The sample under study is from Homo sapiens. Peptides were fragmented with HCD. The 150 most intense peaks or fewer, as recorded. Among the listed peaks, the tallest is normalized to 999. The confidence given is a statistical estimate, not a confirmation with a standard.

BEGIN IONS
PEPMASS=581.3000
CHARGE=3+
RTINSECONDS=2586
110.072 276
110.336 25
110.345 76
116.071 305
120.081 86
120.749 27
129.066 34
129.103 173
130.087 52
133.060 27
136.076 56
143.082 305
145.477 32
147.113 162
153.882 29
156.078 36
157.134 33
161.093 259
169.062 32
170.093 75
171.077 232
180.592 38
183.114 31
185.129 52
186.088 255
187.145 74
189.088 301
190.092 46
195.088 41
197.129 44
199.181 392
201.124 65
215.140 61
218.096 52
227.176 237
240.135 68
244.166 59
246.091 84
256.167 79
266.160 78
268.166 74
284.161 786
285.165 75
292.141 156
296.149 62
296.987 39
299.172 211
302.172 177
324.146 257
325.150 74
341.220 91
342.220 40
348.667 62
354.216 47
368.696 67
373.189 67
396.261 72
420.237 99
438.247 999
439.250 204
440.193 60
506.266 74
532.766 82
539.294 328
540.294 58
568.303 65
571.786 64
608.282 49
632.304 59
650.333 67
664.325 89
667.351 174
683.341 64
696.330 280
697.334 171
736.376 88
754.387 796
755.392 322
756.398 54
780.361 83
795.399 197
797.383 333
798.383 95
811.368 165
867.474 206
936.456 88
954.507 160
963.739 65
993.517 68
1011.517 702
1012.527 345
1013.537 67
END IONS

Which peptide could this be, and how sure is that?
STLLANMGSLSQTPGHK, 90%

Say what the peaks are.
ion	m/z
immonium H	110.072
y1-H2O+	129.103
y1-NH3+	130.087
y1+	147.113
int. LA-CO	157.134
a2+	161.093
b2-H2O+	171.077
int. SL-H2O	183.114
int. LA	185.129
int. AN	186.088
int. TL-CO	187.145
b2+	189.088
b2+ 13C	190.092
int. GH	195.088
int. TL-H2O	197.129
int. LL-CO	199.181
int. SL	201.124
int. TL	215.140
int. NM-CO	218.096
int. LL	227.176
int. NM	246.091
y2-H2O+	266.160
b3-H2O+	284.161
b3-H2O+ 13C	285.165
int. PGH	292.141
int. LAN	299.172
b3+	302.172
y7-H2O++	368.696
y4-H2O+	420.237
y4+	438.247
y4+ 13C	439.250
y10++	506.266
y5+	539.294
y5+ 13C	540.294
y11++	571.786
y6-NH3+	650.333
y13++	664.325
y6+	667.351
y7-H2O+	736.376
y7+	754.387
y7+ 13C	755.392
y7+ 13C2	756.398
y8+	867.474
y9+	954.507
y10-H2O+	993.517
y10+	1011.517
y10+ 13C	1012.527
y10+ 13C2	1013.537

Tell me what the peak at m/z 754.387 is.
The ion observed at m/z 754.387 is y7+. It represents the last 7 residues (SQTPGHK), charge 1+.

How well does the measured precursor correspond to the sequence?
Using the theoretical m/z of 581.3016, one obtains an error of -2.7 ppm.

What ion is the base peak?
Assignment for m/z 438.247: y4+, i.e. the last 4 residues (PGHK), charge 1+.